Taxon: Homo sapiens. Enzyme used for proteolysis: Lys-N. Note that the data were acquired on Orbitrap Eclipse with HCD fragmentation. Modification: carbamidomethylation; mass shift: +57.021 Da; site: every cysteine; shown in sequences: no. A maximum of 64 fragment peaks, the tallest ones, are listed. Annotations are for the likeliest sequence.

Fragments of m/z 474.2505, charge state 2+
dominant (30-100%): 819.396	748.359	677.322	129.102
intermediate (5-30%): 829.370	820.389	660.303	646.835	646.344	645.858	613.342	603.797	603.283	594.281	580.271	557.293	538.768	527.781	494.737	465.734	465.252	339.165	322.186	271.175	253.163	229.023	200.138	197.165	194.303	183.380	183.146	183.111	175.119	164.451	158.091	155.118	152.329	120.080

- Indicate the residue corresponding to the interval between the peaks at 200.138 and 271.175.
  The difference is 71.037, which corresponds to alanine (A), residue mass 71.037.

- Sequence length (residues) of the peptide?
  It has 8 residues.

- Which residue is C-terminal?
  Residue: arginine (R).

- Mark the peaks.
  175.119 y1 +R; 322.186 y2 +F; 580.271 y4 +EE; 677.322 y5 +P; 339.165 y5 2+; 748.359 y6 +A; 819.396 y7 +A; 200.138 b2 +KA; 271.175 b3 +A; 158.091 y1-NH3; 660.303 y5-NH3; 183.111 b2-NH3; 253.163 b3-H2O; 465.734 precursor-NH3 2+; 120.080 immonium F

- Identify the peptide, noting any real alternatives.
  KAAPEEFR
P(correct): 0.99
Other contenders: none found

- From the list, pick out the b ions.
  b2 and b3.

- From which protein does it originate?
  Immunoglobulin-binding protein 1 (IGBP1, P78318), residues 287 to 294.

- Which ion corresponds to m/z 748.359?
  That's y6 at m/z 748.359, in other words the last 6 residues (APEEFR), charge 1+.

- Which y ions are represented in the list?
  y1, y2, y4, y5, y6 and y7.